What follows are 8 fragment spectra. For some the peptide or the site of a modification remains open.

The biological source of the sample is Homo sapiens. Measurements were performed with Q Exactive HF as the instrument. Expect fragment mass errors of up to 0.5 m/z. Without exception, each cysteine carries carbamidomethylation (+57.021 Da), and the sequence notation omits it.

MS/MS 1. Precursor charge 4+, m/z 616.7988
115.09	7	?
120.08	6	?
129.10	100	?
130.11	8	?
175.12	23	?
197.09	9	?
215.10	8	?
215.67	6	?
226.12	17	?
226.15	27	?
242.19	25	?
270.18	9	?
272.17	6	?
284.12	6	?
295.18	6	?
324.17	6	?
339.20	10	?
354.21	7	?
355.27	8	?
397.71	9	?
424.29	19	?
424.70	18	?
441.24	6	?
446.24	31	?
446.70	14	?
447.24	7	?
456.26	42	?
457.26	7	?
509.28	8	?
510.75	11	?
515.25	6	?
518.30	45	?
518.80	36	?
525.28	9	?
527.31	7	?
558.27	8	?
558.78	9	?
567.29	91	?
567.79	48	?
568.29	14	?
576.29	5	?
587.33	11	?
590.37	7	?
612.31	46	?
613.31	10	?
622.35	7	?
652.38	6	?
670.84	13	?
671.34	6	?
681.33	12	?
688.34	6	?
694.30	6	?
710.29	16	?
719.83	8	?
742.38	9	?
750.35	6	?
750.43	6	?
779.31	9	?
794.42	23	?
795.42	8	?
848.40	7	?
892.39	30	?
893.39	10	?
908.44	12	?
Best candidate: no confident match

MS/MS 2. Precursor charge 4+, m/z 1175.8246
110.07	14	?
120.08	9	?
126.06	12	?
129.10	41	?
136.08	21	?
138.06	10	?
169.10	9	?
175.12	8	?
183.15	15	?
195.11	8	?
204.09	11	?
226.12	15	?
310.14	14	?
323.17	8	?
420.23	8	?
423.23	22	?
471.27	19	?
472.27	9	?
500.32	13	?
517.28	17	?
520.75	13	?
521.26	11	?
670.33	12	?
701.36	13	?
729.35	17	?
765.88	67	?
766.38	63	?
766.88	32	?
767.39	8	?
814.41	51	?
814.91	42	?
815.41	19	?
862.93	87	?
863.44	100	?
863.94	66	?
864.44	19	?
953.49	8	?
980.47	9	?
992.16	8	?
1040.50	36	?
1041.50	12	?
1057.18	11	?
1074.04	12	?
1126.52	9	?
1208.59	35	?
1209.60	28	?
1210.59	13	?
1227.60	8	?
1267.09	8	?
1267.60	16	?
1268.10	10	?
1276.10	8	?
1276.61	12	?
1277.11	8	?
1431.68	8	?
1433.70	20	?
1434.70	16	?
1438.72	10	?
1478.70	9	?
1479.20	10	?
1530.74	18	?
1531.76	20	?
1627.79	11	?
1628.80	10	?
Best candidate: not identified

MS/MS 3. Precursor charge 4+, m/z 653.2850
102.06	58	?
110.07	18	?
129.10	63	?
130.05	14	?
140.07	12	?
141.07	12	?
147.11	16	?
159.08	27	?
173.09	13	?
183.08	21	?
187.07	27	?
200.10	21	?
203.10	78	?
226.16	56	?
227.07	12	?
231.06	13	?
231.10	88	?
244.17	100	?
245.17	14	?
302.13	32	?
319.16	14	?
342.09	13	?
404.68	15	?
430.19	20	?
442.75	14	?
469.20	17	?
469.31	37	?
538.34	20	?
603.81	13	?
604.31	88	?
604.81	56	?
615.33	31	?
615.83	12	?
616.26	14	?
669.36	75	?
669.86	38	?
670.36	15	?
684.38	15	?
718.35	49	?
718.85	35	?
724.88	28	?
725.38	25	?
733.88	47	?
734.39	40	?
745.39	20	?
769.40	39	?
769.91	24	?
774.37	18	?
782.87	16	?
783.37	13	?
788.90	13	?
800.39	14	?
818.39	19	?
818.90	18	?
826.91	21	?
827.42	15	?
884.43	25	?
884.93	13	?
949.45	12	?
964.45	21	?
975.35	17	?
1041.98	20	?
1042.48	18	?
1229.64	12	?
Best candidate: unidentified

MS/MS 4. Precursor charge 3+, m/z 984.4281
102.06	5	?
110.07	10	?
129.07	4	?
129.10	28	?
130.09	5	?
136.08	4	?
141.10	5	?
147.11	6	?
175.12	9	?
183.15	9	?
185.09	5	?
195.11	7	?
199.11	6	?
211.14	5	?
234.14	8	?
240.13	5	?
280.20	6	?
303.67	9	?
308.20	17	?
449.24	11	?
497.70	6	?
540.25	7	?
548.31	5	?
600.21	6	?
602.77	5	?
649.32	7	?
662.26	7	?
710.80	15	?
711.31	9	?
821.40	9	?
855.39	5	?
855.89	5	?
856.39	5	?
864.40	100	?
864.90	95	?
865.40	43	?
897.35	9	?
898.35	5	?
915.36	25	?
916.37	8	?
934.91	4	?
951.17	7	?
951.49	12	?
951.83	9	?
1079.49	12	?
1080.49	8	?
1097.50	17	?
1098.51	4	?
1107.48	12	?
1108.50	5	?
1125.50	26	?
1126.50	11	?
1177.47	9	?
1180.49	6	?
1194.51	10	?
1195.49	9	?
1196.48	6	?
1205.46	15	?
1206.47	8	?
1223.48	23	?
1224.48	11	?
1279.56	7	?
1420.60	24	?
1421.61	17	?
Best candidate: no reliable match

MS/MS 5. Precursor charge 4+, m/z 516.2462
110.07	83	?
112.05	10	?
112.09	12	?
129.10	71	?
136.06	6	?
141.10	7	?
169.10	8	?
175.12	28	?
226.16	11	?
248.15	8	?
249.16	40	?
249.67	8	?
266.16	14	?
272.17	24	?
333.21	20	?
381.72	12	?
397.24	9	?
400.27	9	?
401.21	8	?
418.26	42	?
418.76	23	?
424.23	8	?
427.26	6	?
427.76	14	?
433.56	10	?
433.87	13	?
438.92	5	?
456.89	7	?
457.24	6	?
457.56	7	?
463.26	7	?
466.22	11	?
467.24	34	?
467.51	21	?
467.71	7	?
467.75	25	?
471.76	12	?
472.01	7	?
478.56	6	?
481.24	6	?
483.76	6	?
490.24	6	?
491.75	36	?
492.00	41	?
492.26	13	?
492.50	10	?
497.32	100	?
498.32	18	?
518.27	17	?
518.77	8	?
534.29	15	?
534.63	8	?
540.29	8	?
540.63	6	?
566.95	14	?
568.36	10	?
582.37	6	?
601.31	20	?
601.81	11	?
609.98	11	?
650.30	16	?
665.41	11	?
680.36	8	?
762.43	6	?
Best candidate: unassigned

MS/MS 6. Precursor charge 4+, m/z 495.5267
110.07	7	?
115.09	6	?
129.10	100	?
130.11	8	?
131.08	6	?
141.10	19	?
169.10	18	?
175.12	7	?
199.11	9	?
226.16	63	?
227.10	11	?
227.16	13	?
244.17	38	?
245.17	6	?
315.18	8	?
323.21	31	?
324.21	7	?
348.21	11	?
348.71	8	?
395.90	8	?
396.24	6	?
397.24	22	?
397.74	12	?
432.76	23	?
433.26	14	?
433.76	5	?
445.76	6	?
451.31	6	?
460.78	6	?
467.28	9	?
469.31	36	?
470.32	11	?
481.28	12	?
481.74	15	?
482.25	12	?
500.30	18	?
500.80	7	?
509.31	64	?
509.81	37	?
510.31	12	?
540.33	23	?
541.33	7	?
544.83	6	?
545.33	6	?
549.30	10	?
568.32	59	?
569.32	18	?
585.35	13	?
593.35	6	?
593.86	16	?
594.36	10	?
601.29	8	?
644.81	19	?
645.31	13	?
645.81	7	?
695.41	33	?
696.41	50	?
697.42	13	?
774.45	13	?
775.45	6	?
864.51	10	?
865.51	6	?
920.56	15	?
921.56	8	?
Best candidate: none found

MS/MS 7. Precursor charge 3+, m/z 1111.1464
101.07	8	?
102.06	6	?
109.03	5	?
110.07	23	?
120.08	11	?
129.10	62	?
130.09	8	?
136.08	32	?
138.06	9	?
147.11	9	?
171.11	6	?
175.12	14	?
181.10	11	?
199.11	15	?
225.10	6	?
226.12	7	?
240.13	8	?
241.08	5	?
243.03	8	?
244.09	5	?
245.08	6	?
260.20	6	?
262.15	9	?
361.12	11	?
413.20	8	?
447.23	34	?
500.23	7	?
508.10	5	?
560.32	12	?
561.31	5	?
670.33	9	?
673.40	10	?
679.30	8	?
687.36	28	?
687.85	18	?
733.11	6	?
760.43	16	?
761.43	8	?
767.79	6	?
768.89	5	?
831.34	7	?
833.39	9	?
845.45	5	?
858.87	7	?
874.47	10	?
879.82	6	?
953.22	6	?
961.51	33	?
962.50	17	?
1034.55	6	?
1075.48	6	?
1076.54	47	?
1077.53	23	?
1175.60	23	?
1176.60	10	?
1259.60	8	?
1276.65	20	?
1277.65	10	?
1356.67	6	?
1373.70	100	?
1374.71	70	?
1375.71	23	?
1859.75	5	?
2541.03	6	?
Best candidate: unknown

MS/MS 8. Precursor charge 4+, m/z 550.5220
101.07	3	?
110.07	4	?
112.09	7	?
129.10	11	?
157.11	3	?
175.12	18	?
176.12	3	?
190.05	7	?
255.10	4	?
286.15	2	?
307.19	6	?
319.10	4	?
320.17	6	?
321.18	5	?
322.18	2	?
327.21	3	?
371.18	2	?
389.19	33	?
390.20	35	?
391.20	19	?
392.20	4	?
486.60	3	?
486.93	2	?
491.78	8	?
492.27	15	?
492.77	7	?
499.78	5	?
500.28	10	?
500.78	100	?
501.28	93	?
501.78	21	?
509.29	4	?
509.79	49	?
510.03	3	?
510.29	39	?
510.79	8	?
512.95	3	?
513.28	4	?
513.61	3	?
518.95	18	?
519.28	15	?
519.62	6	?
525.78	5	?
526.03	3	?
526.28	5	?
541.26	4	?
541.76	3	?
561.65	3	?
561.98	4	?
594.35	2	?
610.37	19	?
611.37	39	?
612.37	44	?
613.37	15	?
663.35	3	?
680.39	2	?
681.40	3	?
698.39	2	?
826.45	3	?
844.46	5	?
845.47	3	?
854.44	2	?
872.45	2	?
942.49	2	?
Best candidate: no reliable match